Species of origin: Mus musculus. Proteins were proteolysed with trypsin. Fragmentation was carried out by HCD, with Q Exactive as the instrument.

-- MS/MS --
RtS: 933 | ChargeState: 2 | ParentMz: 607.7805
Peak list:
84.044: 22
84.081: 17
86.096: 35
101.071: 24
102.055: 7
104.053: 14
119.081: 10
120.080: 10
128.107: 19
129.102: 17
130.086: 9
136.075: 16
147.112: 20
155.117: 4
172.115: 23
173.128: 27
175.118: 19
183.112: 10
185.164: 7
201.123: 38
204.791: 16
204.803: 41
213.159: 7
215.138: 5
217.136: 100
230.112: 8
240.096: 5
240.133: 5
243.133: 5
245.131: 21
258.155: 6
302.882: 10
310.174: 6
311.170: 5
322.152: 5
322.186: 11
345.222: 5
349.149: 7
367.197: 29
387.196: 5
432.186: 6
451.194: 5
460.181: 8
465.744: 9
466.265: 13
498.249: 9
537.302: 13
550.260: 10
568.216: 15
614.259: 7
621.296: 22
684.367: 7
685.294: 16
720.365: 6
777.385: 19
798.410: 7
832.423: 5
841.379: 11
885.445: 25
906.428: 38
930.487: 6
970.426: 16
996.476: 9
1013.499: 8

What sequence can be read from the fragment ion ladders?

Precursor m/z 607.7805, charge 2+, neutral mass 1213.546 Da.

The y ladder begins at 19.018 (water plus a proton) and is read from the C-terminus:
y1 175.118: +156.100 = R
y2 322.152: +147.034 = M(+15.99)
y3 451.194: +129.042 = E
y4 614.259: +163.065 = Y
y5 685.294: +71.035 = A
y 841.379: +156.085 = tentatively R, or G + V, order unknown
y 970.426: +129.047 = E
Difference between MH+ and the last y ion: 244.13 = tentatively F + P, or L/I + M, order unknown

Together the steps give [244.13 Da]E[156.085 Da]AYEM(ox)R, with each open stretch written as its mass.

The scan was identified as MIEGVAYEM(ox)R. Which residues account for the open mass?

244.13: MI, 244.125 by calculation
156.085: GV, 156.090 by calculation
The whole peptide comes to 1213.547 Da, against 1213.546 measured.

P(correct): 99%
Identified fragments:
- 84.044: imm(E-H2O)
- 86.096: imm(L/I)
- 102.055: imm(E)
- 104.053: imm(M)
- 136.075: imm(Y)
- 175.118: y1
- 217.136: a2
- 245.131: b2
- 258.155: y2-CH4SO
- 322.152: y2
- 387.196: y3-CH4SO
- 451.194: y3
- 550.260: y4-CH4SO
- 614.259: y4
- 621.296: y5-CH4SO
- 685.294: y5
- 720.365: y6-CH4SO
- 777.385: y7-CH4SO
- 841.379: y7
- 906.428: y8-CH4SO
- 970.426: y8